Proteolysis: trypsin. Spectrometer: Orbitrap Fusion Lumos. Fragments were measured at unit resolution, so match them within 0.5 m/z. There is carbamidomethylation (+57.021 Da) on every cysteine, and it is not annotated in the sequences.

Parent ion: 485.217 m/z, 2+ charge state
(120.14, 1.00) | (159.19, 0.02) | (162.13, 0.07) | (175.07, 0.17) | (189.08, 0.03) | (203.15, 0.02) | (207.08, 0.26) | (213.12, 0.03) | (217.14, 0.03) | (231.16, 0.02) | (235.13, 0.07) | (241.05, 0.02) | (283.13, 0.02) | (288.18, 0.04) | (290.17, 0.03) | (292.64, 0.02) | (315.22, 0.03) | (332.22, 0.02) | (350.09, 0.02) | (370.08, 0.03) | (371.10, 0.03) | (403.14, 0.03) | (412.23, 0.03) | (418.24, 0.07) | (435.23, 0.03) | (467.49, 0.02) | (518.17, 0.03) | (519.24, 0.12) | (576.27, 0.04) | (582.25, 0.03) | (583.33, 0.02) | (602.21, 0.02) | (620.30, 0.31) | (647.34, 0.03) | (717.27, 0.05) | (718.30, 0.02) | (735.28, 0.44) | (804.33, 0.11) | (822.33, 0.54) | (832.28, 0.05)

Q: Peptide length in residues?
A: Residues: 8.

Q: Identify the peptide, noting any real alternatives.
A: FSDTTQDR (confidence 99%)

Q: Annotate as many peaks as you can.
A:
- y1, 175.07
- a2, 207.08
- b2-H2O, 217.14
- b2, 235.13
- y2, 290.17
- b3-H2O, 332.22
- b3, 350.09
- y3, 418.24
- y4, 519.24
- y5, 620.30
- y6-H2O, 717.27
- y6, 735.28
- y7-H2O, 804.33
- y7, 822.33